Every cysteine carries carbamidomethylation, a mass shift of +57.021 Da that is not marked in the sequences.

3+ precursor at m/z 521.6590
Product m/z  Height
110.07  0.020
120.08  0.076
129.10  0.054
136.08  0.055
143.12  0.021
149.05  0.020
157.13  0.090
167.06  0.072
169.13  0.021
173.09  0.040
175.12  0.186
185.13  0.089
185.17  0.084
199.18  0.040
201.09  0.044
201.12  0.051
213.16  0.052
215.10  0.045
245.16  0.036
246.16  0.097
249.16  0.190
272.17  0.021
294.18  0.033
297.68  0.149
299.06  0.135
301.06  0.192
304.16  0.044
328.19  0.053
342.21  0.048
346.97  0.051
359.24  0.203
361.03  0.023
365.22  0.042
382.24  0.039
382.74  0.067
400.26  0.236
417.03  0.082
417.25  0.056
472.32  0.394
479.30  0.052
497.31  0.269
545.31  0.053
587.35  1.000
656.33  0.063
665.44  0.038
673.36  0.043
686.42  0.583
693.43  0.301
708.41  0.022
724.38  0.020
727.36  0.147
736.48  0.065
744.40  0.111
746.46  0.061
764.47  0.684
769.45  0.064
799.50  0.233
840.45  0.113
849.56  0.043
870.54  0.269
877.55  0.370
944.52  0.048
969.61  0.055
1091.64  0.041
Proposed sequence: KGTLPPVALVDIIAR
Match probability: 99%
Chemical formula: C72H127N19O19
Mass error: -0.3 ppm
Explained intensity: 76%
Cleavages seen: 11 of 14
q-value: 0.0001
Order not fixed by the main ion series: K1-L4
What each peak is: 157.13 -> internal-AL-CO, 175.12 -> y1+, 185.13 -> internal-AL, 185.17 -> internal-LV-CO, 213.16 -> internal-LV, 215.10 -> internal-VD, 246.16 -> y2+, 249.16 -> b5++, 294.18 -> y5++, 297.68 -> b6++, 328.19 -> internal-LVD, 342.21 -> y3-NH3+, 359.24 -> y3+, 365.22 -> internal-PPVA, 382.24 -> b4-H2O+, 382.74 -> b8++, 400.26 -> b4+, 472.32 -> y4+, 479.30 -> b5-H2O+, 497.31 -> b5+, 587.35 -> y5+, 665.44 -> a7+, 686.42 -> y6+, 693.43 -> b7+, 746.46 -> b8-H2O+, 764.47 -> b8+, 799.50 -> y7+, 849.56 -> a9+, 870.54 -> y8+, 877.55 -> b9+, 969.61 -> y9+, 1091.64 -> b11+

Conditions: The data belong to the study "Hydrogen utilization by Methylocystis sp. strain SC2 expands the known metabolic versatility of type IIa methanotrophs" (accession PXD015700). Species of origin: Methylocystis hydrogenophila. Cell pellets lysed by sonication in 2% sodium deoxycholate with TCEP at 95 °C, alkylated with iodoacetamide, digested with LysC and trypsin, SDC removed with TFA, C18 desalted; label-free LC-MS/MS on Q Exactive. Sample details: strain: SC2; material: cells. The protein sample was treated with trypsin for digestion. Tandem mass spectra were obtained on Q Exactive.